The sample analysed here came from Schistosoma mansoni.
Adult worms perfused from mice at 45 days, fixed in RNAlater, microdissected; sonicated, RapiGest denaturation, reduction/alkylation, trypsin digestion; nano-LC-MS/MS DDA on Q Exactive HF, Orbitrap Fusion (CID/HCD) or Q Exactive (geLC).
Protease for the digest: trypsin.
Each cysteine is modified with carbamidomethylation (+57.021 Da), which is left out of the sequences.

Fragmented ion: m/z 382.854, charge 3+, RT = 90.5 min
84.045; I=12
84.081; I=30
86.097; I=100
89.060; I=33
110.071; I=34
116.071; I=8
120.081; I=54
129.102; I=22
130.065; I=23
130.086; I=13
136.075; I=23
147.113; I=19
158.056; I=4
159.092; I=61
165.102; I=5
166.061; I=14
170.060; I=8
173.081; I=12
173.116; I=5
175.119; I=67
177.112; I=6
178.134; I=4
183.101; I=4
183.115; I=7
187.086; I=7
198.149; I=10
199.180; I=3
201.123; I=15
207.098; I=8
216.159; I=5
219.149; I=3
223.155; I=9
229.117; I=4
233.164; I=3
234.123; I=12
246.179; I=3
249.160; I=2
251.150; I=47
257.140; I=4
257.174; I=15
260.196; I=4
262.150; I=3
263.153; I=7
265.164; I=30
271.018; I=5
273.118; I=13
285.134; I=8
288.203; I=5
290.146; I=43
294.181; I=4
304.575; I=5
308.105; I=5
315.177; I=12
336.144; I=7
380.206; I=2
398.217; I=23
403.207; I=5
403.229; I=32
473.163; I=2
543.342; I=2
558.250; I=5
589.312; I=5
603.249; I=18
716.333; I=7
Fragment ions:
86.097 → imm(L/I)
110.071 → imm(H)
120.081 → imm(F)
159.092 → imm(W)
175.119 → y1
201.123 → int(ID-28)
223.155 → a2
229.117 → int(ID)
251.150 → b2
257.140 → int(HF-28)
273.118 → y2-17
285.134 → int(HF)
290.146 → y2
308.105 → int(FC)
380.206 → b3-18
398.217 → b3
403.229 → y3
558.250 → b4
589.312 → y4
Sequences that fit: {"LHFCWIDR": 0.99}
PTMs: only the fixed ones
Theoretical neutral mass: 1145.5440 Da
Intensity explained: 55%
Bond coverage: 6 of 7
Taxon: Schistosoma mansoni